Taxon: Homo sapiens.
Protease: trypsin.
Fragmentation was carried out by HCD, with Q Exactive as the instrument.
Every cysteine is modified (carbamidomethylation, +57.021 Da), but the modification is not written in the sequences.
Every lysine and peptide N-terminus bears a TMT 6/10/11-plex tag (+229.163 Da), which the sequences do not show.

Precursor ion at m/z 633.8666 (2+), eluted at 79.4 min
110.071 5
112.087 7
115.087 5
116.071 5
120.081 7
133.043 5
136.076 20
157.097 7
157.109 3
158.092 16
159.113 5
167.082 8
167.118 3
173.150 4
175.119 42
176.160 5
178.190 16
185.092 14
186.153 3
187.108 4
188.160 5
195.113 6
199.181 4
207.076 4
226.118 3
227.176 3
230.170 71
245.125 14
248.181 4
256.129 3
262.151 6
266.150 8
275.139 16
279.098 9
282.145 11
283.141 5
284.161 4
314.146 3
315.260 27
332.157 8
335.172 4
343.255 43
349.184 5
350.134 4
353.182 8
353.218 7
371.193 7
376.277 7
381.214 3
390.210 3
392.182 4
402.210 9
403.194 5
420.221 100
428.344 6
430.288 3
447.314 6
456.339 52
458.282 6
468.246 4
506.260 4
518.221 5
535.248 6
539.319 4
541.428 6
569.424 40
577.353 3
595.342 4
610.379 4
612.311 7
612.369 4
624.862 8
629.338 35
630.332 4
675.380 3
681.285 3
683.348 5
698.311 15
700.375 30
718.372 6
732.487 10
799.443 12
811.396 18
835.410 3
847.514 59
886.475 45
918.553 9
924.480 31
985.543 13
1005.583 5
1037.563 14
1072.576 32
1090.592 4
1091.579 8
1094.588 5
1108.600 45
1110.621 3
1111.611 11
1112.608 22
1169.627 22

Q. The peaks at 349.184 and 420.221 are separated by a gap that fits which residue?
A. The spacing of 71.037 matches alanine (A), whose residue mass is 71.037.

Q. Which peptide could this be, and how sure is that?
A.
#1 LLIYDASSR	99%

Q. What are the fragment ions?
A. 175.119 y1, 262.151 y2, 349.184 y3, 420.221 y4, 535.248 y5, 698.311 y6, 811.396 y7, 924.480 y8, 343.255 b1, 456.339 b2, 569.424 b3, 732.487 b4, 847.514 b5, 918.553 b6, 1005.583 b7, 157.109 y1-H2O, 158.092 y1-NH3, 245.125 y2-NH3, 332.157 y3-NH3, 402.210 y4-H2O, 403.194 y4-NH3, 518.221 y5-NH3, 681.285 y6-NH3, 315.260 a1, 428.344 a2, 541.428 a3, 624.862 precursor-H2O²⁺, 199.181 LI-CO internal, 227.176 LI internal, 279.098 YD internal, 350.134 YDA internal, 392.182 IYD internal, 112.087 immonium R-NH3, 136.076 immonium Y, 230.170 whole tag

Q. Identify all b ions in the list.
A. b1, b2, b3, b4, b5, b6 and b7.

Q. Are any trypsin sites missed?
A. It has none.

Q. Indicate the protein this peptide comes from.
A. Immunoglobulin kappa variable 3D-20 (IGKV3D-20, A0A0C4DH25), residues 67 to 75.

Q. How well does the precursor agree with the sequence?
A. A theoretical m/z of 633.8664 puts the error at +0.3 ppm.